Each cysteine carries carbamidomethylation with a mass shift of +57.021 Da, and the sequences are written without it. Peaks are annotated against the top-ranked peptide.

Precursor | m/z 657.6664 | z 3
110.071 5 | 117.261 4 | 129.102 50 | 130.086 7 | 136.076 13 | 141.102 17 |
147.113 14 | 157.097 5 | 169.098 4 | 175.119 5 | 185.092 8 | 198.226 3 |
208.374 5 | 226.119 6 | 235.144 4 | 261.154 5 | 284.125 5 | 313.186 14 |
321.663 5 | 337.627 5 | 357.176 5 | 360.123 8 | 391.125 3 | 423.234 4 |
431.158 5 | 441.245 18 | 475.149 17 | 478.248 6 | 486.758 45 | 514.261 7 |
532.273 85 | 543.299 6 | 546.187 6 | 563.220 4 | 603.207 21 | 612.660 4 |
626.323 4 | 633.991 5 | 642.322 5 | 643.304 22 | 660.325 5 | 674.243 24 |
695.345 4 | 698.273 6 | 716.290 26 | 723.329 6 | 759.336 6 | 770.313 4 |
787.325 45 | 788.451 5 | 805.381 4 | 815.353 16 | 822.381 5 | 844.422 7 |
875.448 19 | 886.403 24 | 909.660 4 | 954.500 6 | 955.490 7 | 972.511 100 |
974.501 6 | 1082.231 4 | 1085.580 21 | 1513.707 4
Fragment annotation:
147.113 → y1
261.154 → y2
532.273 → y5
660.325 → y6
875.448 → y8
972.511 → y9
486.758 → y9++
1085.580 → y10
543.299 → y10++
844.422 → y15++
169.098 → b2
284.125 → b3
431.158 → b4
546.187 → b5
674.243 → b6
787.325 → b7
886.403 → b8
129.102 → y1-H2O
130.086 → y1-NH3
514.261 → y5-H2O
642.322 → y6-H2O
643.304 → y6-NH3
321.663 → y6-H2O++
954.500 → y9-H2O
955.490 → y9-NH3
478.248 → y9-NH3++
723.329 → b7-CH4SO
770.313 → b7-NH3
141.102 → a2
759.336 → a7
157.097 → int. PS-CO
185.092 → int. PS
226.119 → int. QP
313.186 → int. PSK
357.176 → int. DQL
360.123 → int. PDM[Oxidation]
391.125 → int. M[Oxidation]DQ
441.245 → int. PSKQ
475.149 → int. PDM[Oxidation]D
603.207 → int. PDM[Oxidation]DQ
716.290 → int. PDM[Oxidation]DQL
Sequence: APDM[Oxidation]DQLVLPSKQPSSNK (firm, 98%)
Chemical formula: C83H139N23O30S | Calculated monoisotopic mass: 1969.9779 Da | Error: -0.3 ppm | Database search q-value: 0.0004 | Protein's organism: Homo sapiens | Precursor neutral mass: 1969.977 Da

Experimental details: The sample was obtained from Homo sapiens. The proteins had been digested by trypsin. The instrument in this experiment was Q Exactive HF.